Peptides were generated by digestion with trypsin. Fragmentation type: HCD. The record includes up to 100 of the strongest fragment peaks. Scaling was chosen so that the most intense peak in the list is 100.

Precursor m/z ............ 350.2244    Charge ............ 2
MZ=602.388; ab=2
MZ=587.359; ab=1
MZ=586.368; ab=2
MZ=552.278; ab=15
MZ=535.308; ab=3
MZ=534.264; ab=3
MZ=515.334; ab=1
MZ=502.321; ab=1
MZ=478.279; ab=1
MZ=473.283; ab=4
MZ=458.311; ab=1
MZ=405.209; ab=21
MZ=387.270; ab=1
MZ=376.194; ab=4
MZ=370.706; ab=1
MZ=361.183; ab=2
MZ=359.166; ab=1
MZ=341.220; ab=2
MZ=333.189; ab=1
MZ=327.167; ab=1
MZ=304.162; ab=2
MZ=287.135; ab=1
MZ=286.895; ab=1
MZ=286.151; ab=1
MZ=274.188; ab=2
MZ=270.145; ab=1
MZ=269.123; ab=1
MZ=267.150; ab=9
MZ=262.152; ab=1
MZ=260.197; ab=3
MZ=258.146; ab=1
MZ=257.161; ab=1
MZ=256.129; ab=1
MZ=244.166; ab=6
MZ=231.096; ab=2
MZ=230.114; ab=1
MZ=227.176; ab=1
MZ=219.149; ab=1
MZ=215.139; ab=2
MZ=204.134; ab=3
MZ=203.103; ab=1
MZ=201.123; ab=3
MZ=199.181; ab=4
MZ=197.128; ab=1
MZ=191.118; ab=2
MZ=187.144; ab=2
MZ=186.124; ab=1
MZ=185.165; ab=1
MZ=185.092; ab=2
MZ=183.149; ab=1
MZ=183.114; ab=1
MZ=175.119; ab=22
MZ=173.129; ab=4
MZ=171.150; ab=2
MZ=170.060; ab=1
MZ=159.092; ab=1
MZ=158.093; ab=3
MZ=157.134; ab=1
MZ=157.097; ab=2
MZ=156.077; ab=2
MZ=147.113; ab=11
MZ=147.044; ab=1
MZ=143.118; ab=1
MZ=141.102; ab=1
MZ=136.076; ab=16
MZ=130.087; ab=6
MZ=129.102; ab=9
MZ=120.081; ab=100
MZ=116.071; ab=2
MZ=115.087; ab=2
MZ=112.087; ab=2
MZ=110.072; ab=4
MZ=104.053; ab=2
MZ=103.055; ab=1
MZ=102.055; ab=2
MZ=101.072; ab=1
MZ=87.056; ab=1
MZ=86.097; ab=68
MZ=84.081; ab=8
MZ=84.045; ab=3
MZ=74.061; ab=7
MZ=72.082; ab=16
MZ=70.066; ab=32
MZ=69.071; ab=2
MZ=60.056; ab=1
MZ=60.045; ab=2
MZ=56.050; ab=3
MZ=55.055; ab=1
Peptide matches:
1) PSAALLK, 65%
Explained peaks: 147.11 [y1+]; 260.20 [y2+]; 602.39 [y6+]; 185.09 [b2+]; 256.13 [b3+]; 327.17 [b4+]; 129.10 [y1-H2O+]; 130.09 [y1-NH3+]; 157.10 [a2+]; 341.22 [p-H2O++]; 230.11 [internal SAA]; 60.05 [immonium S]; 70.07 [immonium P]; 84.08 [immonium K-NH3]; 86.10 [immonium L/I]